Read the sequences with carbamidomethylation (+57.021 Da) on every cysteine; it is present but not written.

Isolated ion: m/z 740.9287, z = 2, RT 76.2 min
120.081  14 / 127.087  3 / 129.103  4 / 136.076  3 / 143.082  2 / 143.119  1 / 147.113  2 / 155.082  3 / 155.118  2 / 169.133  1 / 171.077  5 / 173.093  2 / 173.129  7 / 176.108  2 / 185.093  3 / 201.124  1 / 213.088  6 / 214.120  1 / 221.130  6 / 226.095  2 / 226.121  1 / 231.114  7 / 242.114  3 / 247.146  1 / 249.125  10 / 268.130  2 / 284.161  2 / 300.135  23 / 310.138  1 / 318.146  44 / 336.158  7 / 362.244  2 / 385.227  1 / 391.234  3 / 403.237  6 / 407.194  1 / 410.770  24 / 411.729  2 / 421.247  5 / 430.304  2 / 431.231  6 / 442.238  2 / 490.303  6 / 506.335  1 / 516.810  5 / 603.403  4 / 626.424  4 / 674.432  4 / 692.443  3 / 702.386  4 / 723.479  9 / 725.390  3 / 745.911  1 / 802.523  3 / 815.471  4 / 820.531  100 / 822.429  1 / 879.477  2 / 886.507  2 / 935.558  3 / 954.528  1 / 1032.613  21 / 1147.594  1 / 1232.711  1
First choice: FTSIPDPPPVVLAK
Est. probability: 99%
PTMs: none | Theoretical neutral mass: 1479.8337 Da | Precursor mass error: +6.2 ppm | Intensity explained: 71% | Bond coverage: 9 of 13 | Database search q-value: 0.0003 | Protein: Nebulin isoform X1 (NEB, A0ABM5F1Q5) | Precursor neutral mass: 1479.843 Da | Residues whose order the peaks leave open: F1-T2, P9-V10, V11-A13
Explained peaks: 147.113 is y1, 430.304 is y4, 626.424 is y6, 723.479 is y7, 362.244 is y7++, 820.531 is y8, 410.770 is y8++, 935.558 is y9, 1032.613 is y10, 516.810 is y10++, 249.125 is b2, 336.158 is b3, 129.103 is y1-H2O, 201.124 is y2-NH3, 231.114 is b2-H2O, 318.146 is b3-H2O, 431.231 is b4-H2O, 221.130 is a2, 185.093 is PD-CO internal, 213.088 is PD internal, 391.234 is PPPV internal, 407.194 is PDPP internal, 490.303 is PPPVV internal, 506.335 is PPVVL internal, 120.081 is imm(F)

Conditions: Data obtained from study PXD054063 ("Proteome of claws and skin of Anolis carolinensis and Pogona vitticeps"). The study covers Anolis carolinensis and Pogona vitticeps. The study tests whether genes linked to claws (hair keratin homologs and epidermal differentiation complex genes EDYM1 and EDCCs) are expressed as proteins in lizard claws. Claws or claw-bearing toes and skin of the green anole and bearded dragon were compared by shotgun proteomics. The proteins were cleaved with trypsin. Peptides were fragmented with HCD and the spectra were recorded on Orbitrap Exploris 480.